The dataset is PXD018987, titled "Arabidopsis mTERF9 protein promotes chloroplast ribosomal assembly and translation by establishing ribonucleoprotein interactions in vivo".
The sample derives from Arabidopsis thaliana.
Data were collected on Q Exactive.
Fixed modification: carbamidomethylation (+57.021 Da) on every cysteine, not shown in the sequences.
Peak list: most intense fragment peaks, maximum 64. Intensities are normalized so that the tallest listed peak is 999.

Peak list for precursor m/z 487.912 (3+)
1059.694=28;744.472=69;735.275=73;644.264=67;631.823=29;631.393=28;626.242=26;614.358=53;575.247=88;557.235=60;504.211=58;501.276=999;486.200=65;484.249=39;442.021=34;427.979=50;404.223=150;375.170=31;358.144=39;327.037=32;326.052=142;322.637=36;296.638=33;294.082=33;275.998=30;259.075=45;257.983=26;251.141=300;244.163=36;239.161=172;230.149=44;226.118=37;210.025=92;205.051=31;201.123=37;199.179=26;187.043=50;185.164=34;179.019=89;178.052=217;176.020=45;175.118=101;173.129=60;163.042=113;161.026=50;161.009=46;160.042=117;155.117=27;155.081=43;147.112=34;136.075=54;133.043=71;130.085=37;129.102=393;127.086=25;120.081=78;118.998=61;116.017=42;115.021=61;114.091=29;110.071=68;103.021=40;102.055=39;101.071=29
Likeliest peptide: EM(ox)VQACLLPGATR
Confidence: 99%
Chemical formula: C60H104N18O20S2; Matched intensity: 45%; Cleavages seen: 7 of 12; Protein: Small ribosomal subunit protein uS14c (rps14, P56804); Protein positions: 85-97; Measured neutral mass: 1460.714 Da
Assignments:
175.12 y1
404.22 y4
501.28 y5
251.14 y5 2+
614.36 y6
504.21 b4
575.25 b5
735.28 b6
484.25 y5-NH3
259.08 b2-H2O
358.14 b3-H2O
486.20 b4-H2O
557.24 b5-H2O
102.06 a1
127.09 internal PG-CO
155.08 internal PG
226.12 internal PGA
375.17 internal M(ox)VQ
101.07 immonium Q
133.04 immonium C(cam)